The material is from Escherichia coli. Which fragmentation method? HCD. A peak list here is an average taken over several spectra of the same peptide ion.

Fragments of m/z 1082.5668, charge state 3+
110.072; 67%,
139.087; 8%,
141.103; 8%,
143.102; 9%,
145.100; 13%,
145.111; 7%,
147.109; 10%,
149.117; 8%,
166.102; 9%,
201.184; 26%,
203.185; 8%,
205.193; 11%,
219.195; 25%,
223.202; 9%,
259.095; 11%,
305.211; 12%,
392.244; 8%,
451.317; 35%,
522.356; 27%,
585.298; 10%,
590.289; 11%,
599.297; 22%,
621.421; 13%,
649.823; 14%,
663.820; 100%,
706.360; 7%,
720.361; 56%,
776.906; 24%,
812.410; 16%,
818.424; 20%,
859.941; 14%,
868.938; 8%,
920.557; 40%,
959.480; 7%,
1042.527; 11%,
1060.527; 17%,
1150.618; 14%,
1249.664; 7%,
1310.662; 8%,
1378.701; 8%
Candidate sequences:
#1 [iTRAQ8plex]-SAAYDFTHELLTTLEVDDPAMVAK[iTRAQ8plex], probability 0.99
Chemical formula: C131[13C]14H229N33[15N]2O46S; Calculated mass: 3244.6787 Da; Backbone bonds with an ion: 14 of 23; Taxon: Escherichia coli
Peak assignments: 451.32 -> y1, 522.36 -> y2, 621.42 -> y3, 920.56 -> y6, 1150.62 -> y8, 1249.66 -> y9, 392.24 -> b1, 812.41 -> b5, 959.48 -> b6, 1060.53 -> b7, 599.30 -> b8++, 663.82 -> b9++, 720.36 -> b10++, 776.91 -> b11++, 1042.53 -> b7-H2O, 590.29 -> b8-H2O++, 818.42 -> b12-H2O++, 868.94 -> b13-H2O++, 110.07 -> immonium H, 305.21 -> cleaved tag